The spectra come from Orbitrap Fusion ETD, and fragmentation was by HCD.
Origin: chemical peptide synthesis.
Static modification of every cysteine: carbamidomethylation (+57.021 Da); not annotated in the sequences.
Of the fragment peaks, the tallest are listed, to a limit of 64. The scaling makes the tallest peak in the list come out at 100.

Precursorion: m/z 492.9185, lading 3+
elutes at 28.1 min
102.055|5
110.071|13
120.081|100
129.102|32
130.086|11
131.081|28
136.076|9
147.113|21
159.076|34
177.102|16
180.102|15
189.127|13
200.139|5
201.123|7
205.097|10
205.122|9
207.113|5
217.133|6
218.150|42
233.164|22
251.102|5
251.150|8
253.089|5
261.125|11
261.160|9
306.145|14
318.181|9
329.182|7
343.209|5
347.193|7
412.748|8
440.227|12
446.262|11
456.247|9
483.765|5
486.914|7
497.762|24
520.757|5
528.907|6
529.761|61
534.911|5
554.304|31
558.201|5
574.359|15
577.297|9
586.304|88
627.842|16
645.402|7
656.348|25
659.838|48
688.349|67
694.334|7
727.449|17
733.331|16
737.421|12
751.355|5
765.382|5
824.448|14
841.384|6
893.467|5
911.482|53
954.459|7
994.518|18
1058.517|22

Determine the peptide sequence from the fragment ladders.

From precursor m/z 492.9185 and charge 3+, the neutral mass comes to 1475.734 Da.

y ions read from the C-terminal end; the starting point is water plus a proton (19.018):
y1 147.113: +128.095 = K
y2 218.150: +71.037 = A
y3 347.193: +129.043 = E
y4 446.262: +99.069 = V
y5 574.359: +128.097 = K
y6 737.421: +163.062 = Y
y7 824.448: +87.027 = S
y8 911.482: +87.034 = S
y9 1058.517: +147.035 = M(+15.99)
The last y ion falls 418.22 short of MH+, which corresponds to an unresolved gap

The b ladder begins at 1.007 (a proton) and is read from the N-terminus:
b2 159.076: +158.069 = a gap that fits A + S, or G + T (order open)
b3 306.145: +147.069 = F

Given the precursor mass, the b ion at 306.145 and the y ion at 1058.517 break bonds that are 113.09 apart: L/I

Together the steps give <gap 158.069>FLM[Oxidation]SSYKVEAK, with each open stretch written as its mass. Each L may be isoleucine.

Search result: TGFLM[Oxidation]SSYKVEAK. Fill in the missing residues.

158.069: TG, 158.069 by calculation
Calculated mass 1475.733 Da; observed 1475.734 Da.

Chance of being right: 0.99
Peak assignments:
- 102.055: immonium E
- 120.081: immonium F
- 129.102: y1-H2O
- 130.086: y1-NH3
- 131.081: a2
- 136.076: immonium Y
- 147.113: y1
- 159.076: b2
- 177.102: int GF-CO
- 200.139: y2-H2O
- 201.123: y2-NH3
- 205.097: int GF
- 218.150: y2
- 233.164: int FL-CO
- 251.102: int SY
- 261.125: int LM[Oxidation]
- 261.160: int FL
- 306.145: b3
- 318.181: int GFL
- 329.182: y3-H2O
- 347.193: y3
- 440.227: y11^3+
- 446.262: y4
- 456.247: y8^2+
- 486.914: parent-H2O^3+
- 497.762: y9-CH4SO^2+
- 520.757: y9-H2O^2+
- 529.761: y9^2+
- 554.304: y10-CH4SO^2+
- 574.359: y5
- 577.297: y10-H2O^2+
- 586.304: y10^2+
- 627.842: y11-CH4SO^2+
- 656.348: y12-CH4SO^2+
- 659.838: y11^2+
- 688.349: y12^2+
- 737.421: y6
- 824.448: y7
- 893.467: y8-H2O
- 911.482: y8
- 994.518: y9-CH4SO
- 1058.517: y9